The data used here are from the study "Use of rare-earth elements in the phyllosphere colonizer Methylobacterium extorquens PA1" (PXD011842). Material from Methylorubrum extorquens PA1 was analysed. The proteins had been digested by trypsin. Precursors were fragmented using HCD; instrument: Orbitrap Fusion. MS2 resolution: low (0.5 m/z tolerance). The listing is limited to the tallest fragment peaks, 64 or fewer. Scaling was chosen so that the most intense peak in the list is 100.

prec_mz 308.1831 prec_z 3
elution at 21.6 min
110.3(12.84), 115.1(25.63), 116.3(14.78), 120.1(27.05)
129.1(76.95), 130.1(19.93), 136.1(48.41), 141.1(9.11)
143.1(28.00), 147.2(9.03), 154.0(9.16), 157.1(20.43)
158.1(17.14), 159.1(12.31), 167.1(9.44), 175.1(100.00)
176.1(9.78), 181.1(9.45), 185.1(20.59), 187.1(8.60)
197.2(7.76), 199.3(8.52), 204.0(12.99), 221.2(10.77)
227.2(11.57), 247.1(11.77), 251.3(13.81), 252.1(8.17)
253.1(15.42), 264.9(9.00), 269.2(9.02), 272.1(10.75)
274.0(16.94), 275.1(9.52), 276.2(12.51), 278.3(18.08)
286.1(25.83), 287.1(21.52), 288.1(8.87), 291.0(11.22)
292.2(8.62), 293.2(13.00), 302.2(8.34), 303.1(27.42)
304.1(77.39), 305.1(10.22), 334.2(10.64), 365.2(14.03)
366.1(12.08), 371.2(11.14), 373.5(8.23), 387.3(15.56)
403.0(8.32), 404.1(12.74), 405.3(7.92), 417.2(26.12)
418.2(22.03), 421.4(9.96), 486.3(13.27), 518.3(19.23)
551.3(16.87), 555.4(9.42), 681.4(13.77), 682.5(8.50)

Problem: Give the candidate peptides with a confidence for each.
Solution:
* LKYTIER, probability 0.98

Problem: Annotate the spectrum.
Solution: 136.1 [imm Y] | 175.1 [y1] | 304.1 [y2] | 417.2 [y3] | 518.3 [y4] | 681.4 [y5]